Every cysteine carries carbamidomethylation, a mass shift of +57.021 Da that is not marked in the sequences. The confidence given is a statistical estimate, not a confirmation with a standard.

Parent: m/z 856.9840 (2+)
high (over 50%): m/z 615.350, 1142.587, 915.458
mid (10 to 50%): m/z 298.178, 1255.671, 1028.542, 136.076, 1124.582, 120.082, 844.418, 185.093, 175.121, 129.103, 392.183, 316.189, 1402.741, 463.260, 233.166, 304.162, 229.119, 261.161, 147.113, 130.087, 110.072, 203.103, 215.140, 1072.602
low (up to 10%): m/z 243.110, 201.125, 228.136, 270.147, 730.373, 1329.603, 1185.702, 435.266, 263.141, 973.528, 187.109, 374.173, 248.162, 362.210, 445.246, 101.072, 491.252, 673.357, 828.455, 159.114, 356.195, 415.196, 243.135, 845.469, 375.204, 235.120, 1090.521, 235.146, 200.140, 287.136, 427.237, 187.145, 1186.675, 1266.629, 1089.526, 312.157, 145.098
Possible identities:
#1 TANQLLVQQVEQLTK	0.90
Theoretical neutral mass: 1711.9468 Da
Mass error: +3.8 ppm
Intensity explained: 12%
Cleavages seen: 8 of 14
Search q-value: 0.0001
Source protein: E3 ubiquitin-protein ligase BRE1 (BRE1, Q5A4X0)
Protein positions: 245-259
Neutral mass: 1711.953 Da
Order not fixed by the main ion series: T1-N3, Q9-L13
Identified fragments:
mz,ion
147.113,y1
248.162,y2
845.469,y7
973.528,y8
1072.602,y9
1185.702,y10
287.136,b3
415.196,b4
129.103,y1-H2O
130.087,y1-NH3
828.455,y7-NH3
145.098,a2
101.072,immonium Q

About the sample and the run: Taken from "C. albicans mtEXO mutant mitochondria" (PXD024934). The sample originates from Candida albicans. Isolated mitochondria; filter-aided sample preparation with trypsin digestion on 30 kDa spin filters; LC-MS/MS on an LTQ Orbitrap Elite. Digestion protease: trypsin. Instrument: LTQ Orbitrap Elite (fragmentation by HCD).